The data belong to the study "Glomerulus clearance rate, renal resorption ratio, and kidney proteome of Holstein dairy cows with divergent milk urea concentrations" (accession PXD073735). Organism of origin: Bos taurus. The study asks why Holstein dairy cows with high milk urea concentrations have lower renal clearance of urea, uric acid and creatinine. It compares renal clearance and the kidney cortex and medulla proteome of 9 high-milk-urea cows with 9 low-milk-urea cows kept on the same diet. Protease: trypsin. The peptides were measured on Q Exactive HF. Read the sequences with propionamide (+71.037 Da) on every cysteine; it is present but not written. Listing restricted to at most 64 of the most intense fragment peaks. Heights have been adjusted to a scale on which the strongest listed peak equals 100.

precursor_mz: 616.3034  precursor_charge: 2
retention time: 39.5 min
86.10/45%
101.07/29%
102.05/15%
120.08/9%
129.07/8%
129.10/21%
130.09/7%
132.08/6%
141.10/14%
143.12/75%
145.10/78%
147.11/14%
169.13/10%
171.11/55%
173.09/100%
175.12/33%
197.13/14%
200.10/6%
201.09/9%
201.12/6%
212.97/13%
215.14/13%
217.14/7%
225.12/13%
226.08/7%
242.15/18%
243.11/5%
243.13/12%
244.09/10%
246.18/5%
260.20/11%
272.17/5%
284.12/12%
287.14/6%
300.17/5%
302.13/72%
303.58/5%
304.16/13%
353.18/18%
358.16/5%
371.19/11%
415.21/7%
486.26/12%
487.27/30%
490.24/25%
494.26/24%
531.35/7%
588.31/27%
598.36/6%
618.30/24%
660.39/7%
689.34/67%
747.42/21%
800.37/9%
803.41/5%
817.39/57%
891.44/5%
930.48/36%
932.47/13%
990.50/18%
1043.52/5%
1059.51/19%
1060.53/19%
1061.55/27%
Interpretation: TAELQAQWER [90%]
PTMs: none
Formula: C53H82N16O18
Calculated monoisotopic mass: 1230.5993 Da
Mass error: -5.7 ppm
From protein: Spectrin beta chain (SPTBN2, A0AAA9TLS4)
Position in protein: 750-759
Taxon: Bos taurus
Neutral mass: 1230.592 Da
Annotation: 86.10 immonium L/I | 101.07 immonium Q | 102.05 immonium E | 145.10 a2 | 173.09 b2 | 175.12 y1 | 200.10 int. QA | 201.09 int. AE | 215.14 int. EL-28 | 225.12 int. EL-18 | 243.13 int. EL | 284.12 b3-18 | 287.14 y2-17 | 302.13 b3 | 304.16 y2 | 353.18 int. ELQ-18 | 371.19 int. ELQ | 415.21 b4 | 490.24 y3 | 618.30 y4 | 689.34 y5 | 800.37 y6-17 | 817.39 y6 | 930.48 y7 | 1059.51 y8
Probably co-isolated: AVAGDASESALLK, 2+, precursor 616.33. Ions: 147.11 y1 | 171.11 b2 | 242.15 b3 | 260.20 y2 | 531.35 y5 | 660.39 y6 | 747.42 y7 | 1061.55 y11